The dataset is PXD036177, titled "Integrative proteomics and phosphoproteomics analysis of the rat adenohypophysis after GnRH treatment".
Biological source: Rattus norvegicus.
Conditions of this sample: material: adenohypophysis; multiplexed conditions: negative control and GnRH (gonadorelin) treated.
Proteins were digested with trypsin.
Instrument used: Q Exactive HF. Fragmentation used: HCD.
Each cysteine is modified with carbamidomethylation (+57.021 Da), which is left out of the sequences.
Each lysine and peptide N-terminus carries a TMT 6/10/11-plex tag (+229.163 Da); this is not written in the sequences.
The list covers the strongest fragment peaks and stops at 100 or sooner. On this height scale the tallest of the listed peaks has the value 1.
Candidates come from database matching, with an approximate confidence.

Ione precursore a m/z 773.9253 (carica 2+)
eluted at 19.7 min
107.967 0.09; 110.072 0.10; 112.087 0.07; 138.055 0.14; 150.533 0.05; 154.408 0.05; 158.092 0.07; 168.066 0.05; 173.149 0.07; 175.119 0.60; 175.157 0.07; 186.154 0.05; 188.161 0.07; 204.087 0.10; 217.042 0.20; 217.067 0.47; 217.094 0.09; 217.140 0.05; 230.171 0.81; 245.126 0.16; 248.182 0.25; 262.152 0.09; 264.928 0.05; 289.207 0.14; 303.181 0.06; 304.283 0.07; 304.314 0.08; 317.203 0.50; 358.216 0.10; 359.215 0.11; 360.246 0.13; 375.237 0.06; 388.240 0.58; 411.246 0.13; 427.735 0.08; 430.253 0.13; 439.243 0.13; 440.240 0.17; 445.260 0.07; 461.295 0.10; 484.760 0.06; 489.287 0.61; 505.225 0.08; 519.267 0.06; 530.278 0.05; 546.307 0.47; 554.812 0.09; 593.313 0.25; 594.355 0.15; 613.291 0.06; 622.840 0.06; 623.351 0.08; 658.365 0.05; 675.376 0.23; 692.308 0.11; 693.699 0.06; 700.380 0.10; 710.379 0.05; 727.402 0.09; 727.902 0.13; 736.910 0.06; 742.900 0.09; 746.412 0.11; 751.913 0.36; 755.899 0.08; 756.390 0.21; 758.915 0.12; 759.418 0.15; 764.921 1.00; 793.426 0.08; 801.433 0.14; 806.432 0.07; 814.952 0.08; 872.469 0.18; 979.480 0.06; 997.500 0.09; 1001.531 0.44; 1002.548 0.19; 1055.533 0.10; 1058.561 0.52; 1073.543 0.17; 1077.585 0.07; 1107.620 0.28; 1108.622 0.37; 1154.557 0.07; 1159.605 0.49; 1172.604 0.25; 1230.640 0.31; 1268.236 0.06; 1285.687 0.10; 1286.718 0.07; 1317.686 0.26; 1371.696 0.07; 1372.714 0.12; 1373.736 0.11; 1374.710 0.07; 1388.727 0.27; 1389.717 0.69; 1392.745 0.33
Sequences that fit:
- SATGPGTAGGSVISR (0.99)
Mods: only the fixed ones
Monoisotopic mass: 1545.8314 Da
Error: +3.0 ppm
Matched intensity: 50%
Stretches of unproven order: P5-G6, G9-S11
Labelled peaks: 112.09 [Imm-R-17], 158.09 [y1-17], 175.12 [y1], 230.17 [intact tag], 245.13 [y2-17], 262.15 [y2], 289.21 [a1], 317.20 [b1], 358.22 [y3-17], 360.25 [a2], 375.24 [y3], 388.24 [b2], 461.30 [a3], 489.29 [b3], 546.31 [b4], 675.38 [y7], 700.38 [b6], 746.41 [y8], 764.92 [prec-18^2], 801.43 [b7], 872.47 [b8], 1001.53 [y11], 1055.53 [b11-18], 1058.56 [y12], 1073.54 [b11], 1159.61 [y13], 1172.60 [b12], 1230.64 [y14], 1285.69 [b13], 1372.71 [b14]